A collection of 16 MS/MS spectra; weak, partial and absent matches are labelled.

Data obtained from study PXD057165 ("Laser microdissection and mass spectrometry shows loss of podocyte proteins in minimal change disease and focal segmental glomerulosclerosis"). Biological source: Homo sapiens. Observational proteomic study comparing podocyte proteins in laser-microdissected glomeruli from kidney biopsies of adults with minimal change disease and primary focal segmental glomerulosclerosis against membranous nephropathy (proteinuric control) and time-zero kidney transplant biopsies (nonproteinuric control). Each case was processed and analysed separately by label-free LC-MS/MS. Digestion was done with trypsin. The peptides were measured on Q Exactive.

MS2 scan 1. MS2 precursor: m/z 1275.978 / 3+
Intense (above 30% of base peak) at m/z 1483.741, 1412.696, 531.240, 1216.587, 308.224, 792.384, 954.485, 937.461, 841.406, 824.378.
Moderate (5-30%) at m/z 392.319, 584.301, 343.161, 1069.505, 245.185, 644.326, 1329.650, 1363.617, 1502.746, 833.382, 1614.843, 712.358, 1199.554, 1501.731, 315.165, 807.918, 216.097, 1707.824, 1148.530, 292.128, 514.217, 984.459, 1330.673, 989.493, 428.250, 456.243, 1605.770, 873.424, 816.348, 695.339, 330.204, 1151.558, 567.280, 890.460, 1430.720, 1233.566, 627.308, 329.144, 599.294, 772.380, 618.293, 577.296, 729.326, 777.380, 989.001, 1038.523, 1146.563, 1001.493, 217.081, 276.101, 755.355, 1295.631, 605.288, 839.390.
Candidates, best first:
1) LDNLQQEIDFLTALYQAELSQM(+15.99)QTQISETNVIL 90%
Modifications: oxidation on M22; Bonds covered: 13 of 32; Specificity: one end was not made by the enzyme; Stretches of unproven order: L1-N3, Y15-V31
Identified fragments:
* 216.097 = int. SQ
* 217.081 = int. SE
* 245.185 = y2
* 276.101 = int. QM(+15.99)
* 292.128 = int. YQ
* 315.165 = a3
* 329.144 = int. QAE
* 343.161 = b3
* 428.250 = a4
* 456.243 = b4
* 567.280 = b5-17
* 584.301 = b5
* 695.339 = b6-17
* 712.358 = b6
* 824.378 = b7-17
* 841.406 = b7
* 937.461 = b8-17
* 954.485 = b8
* 1069.505 = b9
* 1199.554 = b10-17
* 1216.587 = b10
* 1329.650 = b11
* 1412.696 = b12-18
* 1430.720 = b12
* 1483.741 = b13-18
* 1501.731 = b13
* 1502.746 = y13-18
* 1614.843 = b14

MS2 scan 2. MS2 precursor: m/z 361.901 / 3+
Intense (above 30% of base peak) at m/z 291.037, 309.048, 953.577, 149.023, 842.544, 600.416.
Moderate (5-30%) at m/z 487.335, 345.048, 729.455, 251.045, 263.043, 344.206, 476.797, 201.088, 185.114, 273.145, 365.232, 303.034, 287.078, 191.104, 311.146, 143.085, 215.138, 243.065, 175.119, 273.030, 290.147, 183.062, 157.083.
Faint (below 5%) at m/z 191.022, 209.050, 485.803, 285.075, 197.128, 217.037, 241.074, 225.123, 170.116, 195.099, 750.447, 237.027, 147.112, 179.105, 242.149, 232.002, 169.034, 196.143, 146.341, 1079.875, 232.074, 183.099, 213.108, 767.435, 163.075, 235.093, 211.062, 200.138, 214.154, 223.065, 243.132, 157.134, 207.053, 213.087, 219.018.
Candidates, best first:
1) LQIEIGK(+14.02)LR 85%
Modifications: methylation on K7; Bonds covered: 6 of 8; Stretches of unproven order: G6-L8
Identified fragments:
* 175.119 = y1
* 214.154 = a2
* 225.123 = b2-17
* 242.149 = b2
* 365.232 = y6^2+
* 476.797 = y8-18^2+
* 485.803 = y8^2+
* 487.335 = y4
* 600.416 = y5
* 729.455 = y6
* 842.544 = y7
* 953.577 = y8-17

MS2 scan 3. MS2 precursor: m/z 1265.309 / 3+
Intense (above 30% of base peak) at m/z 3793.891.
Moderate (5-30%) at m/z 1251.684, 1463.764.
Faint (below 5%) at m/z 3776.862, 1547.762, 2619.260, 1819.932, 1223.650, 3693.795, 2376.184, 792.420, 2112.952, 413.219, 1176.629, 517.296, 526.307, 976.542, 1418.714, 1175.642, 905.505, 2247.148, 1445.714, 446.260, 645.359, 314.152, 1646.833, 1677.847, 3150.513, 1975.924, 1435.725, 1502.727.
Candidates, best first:
1) M(+15.99)LVVLLQANRD(-18.01)PDAGIDEAQVEQDAQALFQAGELK 30%
Identified fragments:
* 446.260 = y4
* 517.296 = y5
* 645.359 = y6
* 792.420 = y7
* 905.505 = y8
* 976.542 = y9
* 1175.642 = y11
* 1251.684 = b11
* 1418.714 = y13
* 1463.764 = b13
* 1547.762 = y14
* 1646.833 = y15
* 1819.932 = b17
* 2247.148 = b21
* 2376.184 = b22
* 2619.260 = b24
* 3793.891 = precursor

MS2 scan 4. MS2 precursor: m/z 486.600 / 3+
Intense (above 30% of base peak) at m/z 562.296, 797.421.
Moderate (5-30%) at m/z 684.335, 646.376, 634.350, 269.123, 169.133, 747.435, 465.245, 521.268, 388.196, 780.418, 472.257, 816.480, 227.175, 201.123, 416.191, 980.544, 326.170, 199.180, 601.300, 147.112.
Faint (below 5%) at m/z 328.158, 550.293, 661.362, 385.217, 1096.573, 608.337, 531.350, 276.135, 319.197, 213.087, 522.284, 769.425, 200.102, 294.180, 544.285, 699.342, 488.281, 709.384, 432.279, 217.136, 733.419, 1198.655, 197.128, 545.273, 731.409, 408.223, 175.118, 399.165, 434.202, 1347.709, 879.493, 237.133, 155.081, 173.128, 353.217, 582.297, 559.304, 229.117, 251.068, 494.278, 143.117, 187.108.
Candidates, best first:
1) M(+15.99)KPVPDLVPGNFK 70%
2) MKP(+15.99)VPDLVPGNFK 5%
Identified fragments, assuming the first:
* 147.112 = y1
* 155.081 = int. PG
* 169.133 = int. PV-28
* 197.128 = int. PV
* 201.123 = int. DL-28
* 213.087 = int. PD
* 229.117 = int. DL
* 269.123 = int. PGN
* 276.135 = b2
* 294.180 = y2
* 326.170 = int. PDL
* 408.223 = y3
* 416.191 = int. PGNF
* 465.245 = y4
* 472.257 = b4
* 545.273 = y5-17
* 562.296 = y5
* 661.362 = y6
* 684.335 = b6
* 733.419 = b7-64
* 769.425 = a7
* 797.421 = b7

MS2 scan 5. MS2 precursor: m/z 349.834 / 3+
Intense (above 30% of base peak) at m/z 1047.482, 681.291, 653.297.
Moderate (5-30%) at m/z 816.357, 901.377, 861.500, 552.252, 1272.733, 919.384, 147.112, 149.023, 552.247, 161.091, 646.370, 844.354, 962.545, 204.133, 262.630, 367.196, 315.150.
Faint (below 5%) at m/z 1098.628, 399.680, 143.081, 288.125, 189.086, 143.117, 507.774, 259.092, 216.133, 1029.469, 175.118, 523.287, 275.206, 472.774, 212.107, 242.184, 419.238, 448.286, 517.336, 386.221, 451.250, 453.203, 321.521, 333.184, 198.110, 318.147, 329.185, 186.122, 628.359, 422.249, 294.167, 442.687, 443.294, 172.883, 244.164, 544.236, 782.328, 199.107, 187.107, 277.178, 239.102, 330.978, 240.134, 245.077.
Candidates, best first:
1) HREEEYGK 99%
Modifications: none; Bonds covered: 6 of 7; Specificity: one end was not made by the enzyme; Stretches of unproven order: H1-R2
Identified fragments:
* 147.112 = y1
* 186.122 = y2-18
* 187.107 = y2-17
* 204.133 = y2
* 212.107 = b3^2+
* 294.167 = b2
* 367.196 = y3
* 544.236 = int. REEE
* 552.252 = b4
* 653.297 = a5
* 681.291 = b5
* 816.357 = a6
* 844.354 = b6
* 901.377 = b7
* 1047.482 = precursor

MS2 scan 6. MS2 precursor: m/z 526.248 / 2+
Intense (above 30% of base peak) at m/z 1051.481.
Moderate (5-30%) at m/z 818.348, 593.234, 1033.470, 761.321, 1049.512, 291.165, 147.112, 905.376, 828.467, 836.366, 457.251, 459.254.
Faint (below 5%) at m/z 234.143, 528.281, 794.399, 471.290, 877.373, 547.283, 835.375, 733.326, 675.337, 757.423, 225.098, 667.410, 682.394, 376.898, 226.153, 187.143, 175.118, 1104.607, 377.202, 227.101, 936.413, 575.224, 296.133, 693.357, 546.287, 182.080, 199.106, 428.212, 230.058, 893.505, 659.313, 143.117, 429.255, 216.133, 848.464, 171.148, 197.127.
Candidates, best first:
1) M(+15.99)QT(-18.01)FSPAGSK 40%
Identified fragments:
* 147.112 = y1
* 216.133 = y2-18
* 234.143 = y2
* 291.165 = y3
* 459.254 = y5
* 528.281 = y6-18
* 546.287 = y6
* 575.224 = b5-18
* 593.234 = b5
* 675.337 = y7-18
* 693.357 = y7
* 733.326 = a7
* 761.321 = b7
* 818.348 = b8
* 905.376 = b9
* 1051.481 = precursor

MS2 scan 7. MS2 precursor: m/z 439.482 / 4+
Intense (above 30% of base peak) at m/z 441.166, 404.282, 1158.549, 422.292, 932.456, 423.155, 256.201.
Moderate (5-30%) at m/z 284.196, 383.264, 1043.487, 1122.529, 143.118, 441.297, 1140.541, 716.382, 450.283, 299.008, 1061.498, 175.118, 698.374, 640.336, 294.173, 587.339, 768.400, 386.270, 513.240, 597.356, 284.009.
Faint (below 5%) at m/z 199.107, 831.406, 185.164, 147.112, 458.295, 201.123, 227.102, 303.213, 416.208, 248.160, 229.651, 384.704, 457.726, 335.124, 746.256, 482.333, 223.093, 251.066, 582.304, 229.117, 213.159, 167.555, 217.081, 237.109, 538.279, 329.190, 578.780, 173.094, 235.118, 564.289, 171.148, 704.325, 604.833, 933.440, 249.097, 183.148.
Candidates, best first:
1) (+57.02)-LLVVDPETDEHFKR 75%
Identified fragments:
* 143.118 = a1
* 175.118 = y1
* 185.164 = int. LV-28
* 199.107 = int. PE-28
* 213.159 = int. LV
* 217.081 = int. TD
* 227.102 = int. PE
* 256.201 = a2
* 284.196 = b2
* 294.173 = y4^2+
* 303.213 = y2
* 383.264 = b3
* 416.208 = y6^2+
* 450.283 = y3
* 457.726 = y7-18^2+
* 482.333 = b4
* 587.339 = y4
* 597.356 = b5
* 698.374 = y5-18
* 716.382 = y5
* 831.406 = y6
* 932.456 = y7
* 1043.487 = y8-18
* 1061.498 = y8
* 1140.541 = y9-18
* 1158.549 = y9

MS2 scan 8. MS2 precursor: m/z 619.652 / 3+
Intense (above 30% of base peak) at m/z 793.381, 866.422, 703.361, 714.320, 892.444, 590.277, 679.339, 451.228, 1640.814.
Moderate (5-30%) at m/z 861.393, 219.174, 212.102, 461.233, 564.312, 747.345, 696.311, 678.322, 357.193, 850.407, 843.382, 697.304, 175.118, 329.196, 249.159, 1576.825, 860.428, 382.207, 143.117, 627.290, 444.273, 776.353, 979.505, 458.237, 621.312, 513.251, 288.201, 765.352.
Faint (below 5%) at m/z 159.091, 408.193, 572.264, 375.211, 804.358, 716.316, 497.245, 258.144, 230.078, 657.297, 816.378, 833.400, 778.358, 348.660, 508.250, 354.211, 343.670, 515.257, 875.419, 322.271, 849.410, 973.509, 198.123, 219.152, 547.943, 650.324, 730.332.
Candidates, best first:
1) (+57.02)-LWTGYSLLYLEGQEK 75%
Identified fragments:
* 143.117 = a1
* 159.091 = imm. W
* 258.144 = y2-18
* 329.196 = a2
* 343.670 = y6-17^2+
* 357.193 = b2
* 458.237 = b3
* 461.233 = y4
* 497.245 = b4-18
* 515.257 = b4
* 572.264 = y5-18
* 590.277 = y5
* 650.324 = a5
* 678.322 = b5
* 703.361 = y6
* 747.345 = b6-18
* 765.352 = b6
* 860.428 = b7-18
* 866.422 = y7
* 973.509 = b8-18
* 979.505 = y8

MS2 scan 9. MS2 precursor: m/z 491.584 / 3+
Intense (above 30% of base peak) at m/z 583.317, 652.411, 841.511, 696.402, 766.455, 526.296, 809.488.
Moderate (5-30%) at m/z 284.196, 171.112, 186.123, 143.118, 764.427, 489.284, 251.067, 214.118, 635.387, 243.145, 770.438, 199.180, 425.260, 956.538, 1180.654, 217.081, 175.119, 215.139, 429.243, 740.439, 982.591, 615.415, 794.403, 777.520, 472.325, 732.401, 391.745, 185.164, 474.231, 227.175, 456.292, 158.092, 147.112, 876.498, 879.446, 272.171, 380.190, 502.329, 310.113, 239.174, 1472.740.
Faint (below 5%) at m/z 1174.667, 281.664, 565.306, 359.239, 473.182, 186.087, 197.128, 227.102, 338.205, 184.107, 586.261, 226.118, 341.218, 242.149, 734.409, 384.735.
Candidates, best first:
1) DH(+57.02)YLPDLHHLR 30%
2) (+57.02)-DHYLPDLHHLR 5%
Identified fragments, assuming the first:
* 158.092 = y1-17
* 175.119 = y1
* 281.664 = y4^2+
* 310.113 = b2
* 338.205 = y5^2+
* 425.260 = y3
* 473.182 = b3
* 586.261 = b4
* 1472.740 = precursor

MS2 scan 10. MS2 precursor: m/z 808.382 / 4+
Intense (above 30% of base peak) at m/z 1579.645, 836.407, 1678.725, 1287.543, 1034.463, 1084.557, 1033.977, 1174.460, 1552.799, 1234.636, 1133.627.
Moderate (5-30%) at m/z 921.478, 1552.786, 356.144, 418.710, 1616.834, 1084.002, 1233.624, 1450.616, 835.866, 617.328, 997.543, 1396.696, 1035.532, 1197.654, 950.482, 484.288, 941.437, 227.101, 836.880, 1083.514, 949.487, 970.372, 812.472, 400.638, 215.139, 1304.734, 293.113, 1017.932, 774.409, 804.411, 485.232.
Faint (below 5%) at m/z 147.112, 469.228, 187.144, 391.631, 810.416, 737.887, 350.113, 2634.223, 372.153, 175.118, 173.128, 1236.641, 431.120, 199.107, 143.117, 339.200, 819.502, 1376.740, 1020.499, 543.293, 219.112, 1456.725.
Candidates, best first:
1) M(+15.99)GED(-18.01)MHTIGFGIYEVPEELSGQTNIHLSK 60%
2) M(+15.99)GE(-18.01)DMHTIGFGIYEVPEELSGQTNIHLSK 25%
Identified fragments, assuming the first:
* 147.112 = y1
* 187.144 = int. TI-28
* 199.107 = int. PE-28
* 215.139 = int. TI
* 227.101 = int. PE
* 293.113 = int. YE
* 350.113 = b6^2+
* 356.144 = int. PEE
* 391.631 = b7-18^2+
* 400.638 = b7^2+
* 431.120 = b4
* 469.228 = int. PEEL
* 484.288 = y4
* 812.472 = y7
* 970.372 = b9
* 997.543 = y9
* 1020.499 = y18-17^2+
* 1084.557 = y10
* 1174.460 = b11
* 1197.654 = y11
* 1287.543 = b12
* 1450.616 = b13
* 1552.799 = y14
* 1579.645 = b14
* 1678.725 = b15

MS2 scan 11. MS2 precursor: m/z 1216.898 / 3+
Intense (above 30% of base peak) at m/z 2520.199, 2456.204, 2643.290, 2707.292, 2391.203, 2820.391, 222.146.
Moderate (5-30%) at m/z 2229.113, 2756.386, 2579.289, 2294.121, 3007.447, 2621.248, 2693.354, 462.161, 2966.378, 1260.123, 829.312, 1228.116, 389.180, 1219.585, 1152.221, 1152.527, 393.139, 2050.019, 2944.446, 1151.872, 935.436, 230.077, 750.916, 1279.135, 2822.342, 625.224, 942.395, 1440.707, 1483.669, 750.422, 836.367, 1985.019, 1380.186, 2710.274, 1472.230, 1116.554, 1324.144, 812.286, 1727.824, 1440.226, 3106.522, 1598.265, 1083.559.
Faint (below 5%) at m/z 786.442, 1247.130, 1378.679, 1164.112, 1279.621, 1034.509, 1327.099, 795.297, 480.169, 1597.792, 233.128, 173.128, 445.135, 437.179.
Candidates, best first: unassigned

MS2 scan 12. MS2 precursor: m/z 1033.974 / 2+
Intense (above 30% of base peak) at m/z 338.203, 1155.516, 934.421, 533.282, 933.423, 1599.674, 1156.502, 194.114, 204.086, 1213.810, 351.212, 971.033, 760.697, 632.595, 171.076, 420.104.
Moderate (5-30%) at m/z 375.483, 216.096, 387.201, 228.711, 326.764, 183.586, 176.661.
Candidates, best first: not identified

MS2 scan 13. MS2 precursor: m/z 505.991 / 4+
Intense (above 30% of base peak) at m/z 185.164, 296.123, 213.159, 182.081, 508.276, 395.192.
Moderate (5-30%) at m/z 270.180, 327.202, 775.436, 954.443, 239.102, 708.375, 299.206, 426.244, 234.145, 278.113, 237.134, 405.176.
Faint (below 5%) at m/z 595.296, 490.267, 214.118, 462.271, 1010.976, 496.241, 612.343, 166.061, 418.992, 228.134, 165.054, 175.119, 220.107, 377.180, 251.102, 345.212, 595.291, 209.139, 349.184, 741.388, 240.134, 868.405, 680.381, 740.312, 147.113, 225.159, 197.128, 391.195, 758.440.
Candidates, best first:
1) HRTEALMDAQKEDFN(+0.98)SK 85%
Modifications: deamidation on N15; Bonds covered: 8 of 16; Stretches of unproven order: H1-A5, M7-D8, A9-Q10, E12-D13, F14-N15
Identified fragments:
* 147.113 = y1
* 234.145 = y2
* 496.241 = y4
* 595.296 = b5
* 680.381 = a6
* 708.375 = b6
* 740.312 = y6
* 868.405 = y7
* 954.443 = b8
* 1010.976 = precursor^2+

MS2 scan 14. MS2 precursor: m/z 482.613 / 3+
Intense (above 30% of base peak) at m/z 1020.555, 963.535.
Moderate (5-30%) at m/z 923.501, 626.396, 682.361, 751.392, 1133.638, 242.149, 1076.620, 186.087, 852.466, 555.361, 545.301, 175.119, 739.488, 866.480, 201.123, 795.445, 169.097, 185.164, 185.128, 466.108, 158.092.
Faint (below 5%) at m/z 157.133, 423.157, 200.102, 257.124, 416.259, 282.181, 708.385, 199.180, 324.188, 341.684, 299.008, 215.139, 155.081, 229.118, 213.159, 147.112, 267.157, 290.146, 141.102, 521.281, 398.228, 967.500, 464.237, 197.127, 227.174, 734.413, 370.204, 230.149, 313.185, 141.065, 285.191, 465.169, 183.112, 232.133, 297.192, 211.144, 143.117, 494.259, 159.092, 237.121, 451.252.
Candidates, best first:
1) (+57.02)-AGALLPAIHEQLR 70%
Identified fragments:
* 158.092 = a2
* 175.119 = y1
* 186.087 = b2
* 242.149 = int. GAL
* 257.124 = b3
* 282.181 = int. LPA
* 341.684 = y5^2+
* 370.204 = b4
* 398.228 = y6^2+
* 416.259 = y3
* 545.301 = y4
* 682.361 = y5
* 795.445 = y6
* 866.480 = y7
* 963.535 = y8
* 1076.620 = y9

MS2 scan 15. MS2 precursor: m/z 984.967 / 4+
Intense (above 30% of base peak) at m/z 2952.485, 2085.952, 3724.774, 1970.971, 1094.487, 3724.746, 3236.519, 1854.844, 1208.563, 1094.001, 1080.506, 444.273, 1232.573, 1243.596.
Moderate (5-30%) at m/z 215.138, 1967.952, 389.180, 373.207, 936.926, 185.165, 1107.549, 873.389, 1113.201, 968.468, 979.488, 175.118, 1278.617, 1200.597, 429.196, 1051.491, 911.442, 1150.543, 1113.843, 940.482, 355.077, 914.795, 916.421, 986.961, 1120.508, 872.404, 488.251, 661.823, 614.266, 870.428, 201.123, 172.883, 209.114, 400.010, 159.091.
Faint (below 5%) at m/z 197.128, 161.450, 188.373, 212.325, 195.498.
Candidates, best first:
1) EIGEATEHLTQLEADLTDVQDENFNANH(+57.02)ALSGLER 35%
Identified fragments:
* 175.118 = y1
* 215.138 = a2
* 373.207 = y7^2+
* 429.196 = b4
* 661.823 = b12^2+
* 872.404 = y15^2+
* 1094.001 = y19^2+
* 1107.549 = y10-17
* 1150.543 = y20^2+
* 1854.844 = y16-17
* 2085.952 = y18

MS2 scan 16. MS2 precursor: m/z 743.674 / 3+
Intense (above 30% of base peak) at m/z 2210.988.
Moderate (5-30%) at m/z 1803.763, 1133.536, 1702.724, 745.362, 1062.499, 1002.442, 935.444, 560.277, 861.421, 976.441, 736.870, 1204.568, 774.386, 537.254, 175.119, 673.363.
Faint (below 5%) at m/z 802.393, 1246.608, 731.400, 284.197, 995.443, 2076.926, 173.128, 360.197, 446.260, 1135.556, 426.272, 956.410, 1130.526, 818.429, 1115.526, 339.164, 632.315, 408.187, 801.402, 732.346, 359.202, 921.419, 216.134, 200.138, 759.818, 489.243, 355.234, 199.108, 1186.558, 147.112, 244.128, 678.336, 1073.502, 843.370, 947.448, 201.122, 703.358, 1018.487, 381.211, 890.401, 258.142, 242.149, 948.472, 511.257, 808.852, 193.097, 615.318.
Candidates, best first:
1) QPTVTSVC(+57.02)SETSQELAEGQR plus a sodium ion in place of a proton (+21.982 Da), site not determined 40%
Identified fragments:
* 175.119 = y1
* 360.197 = y3
* 489.243 = y4
* 560.277 = y5
* 673.363 = y6
* 802.393 = y7
* 843.370 = y15-17^2+
* 1002.442 = y18^2+
* 1702.724 = y15
* 1803.763 = y16